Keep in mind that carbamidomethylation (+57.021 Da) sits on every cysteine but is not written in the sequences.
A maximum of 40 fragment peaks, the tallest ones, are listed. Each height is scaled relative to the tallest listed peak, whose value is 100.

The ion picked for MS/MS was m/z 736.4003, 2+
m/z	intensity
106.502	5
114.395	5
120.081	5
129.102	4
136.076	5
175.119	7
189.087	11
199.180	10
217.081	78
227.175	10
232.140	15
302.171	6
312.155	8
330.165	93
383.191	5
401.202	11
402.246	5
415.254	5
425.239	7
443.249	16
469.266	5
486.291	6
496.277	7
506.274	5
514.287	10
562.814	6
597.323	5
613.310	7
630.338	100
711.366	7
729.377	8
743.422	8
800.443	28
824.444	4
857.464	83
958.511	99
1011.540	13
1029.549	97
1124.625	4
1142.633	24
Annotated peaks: 175.12 is y1 +R, 232.14 is y2 +G, 402.25 is y4 +GI, 630.34 is y6 +PM, 743.42 is y7 +I, 800.44 is y8 +G, 857.46 is y9 +G, 958.51 is y10 +T, 1029.55 is y11 +A, 1142.63 is y12 +L, 217.08 is b2 +SE, 330.17 is b3 +L, 443.25 is b4 +L, 514.29 is b5 +A, 729.38 is b8 +TGG, 613.31 is y6-NH3, 1011.54 is y11-H2O, 506.27 is y11-H2O²⁺, 1124.63 is y12-H2O, 562.81 is y12-H2O²⁺, 312.16 is b3-H2O, 425.24 is b4-H2O, 496.28 is b5-H2O, 597.32 is b6-H2O, 711.37 is b8-H2O, 824.44 is b9-H2O, 189.09 is a2, 302.17 is a3, 415.25 is a4, 486.29 is a5, 199.18 is internal LL-CO, 227.18 is internal LL
What it could be:
#1 SELLATGGIPMGIGR	almost certain, 99%
PTMs: none | Elemental formula: C63H110N18O20S | Calculated monoisotopic mass: 1470.7864 Da | Matched intensity: 95% | Bonds covered: 11 of 14 | Order taken from the database: S1-E2, P10-M11, G12-I13

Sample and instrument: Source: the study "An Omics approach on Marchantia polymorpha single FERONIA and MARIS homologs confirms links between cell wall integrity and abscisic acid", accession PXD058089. Organism(s): Marchantia polymorpha. Conditions of this sample: run type: fraction series; material: thallus with rhizoids; pooled conditions: Tak-1, Tak-2, Mpfer-1, Mpmri-1; extract: strong cation exchange fractionation; fraction: SCX fraction 8. The proteins underwent trypsin digestion. Note that the data were acquired on Q Exactive Plus with HCD fragmentation.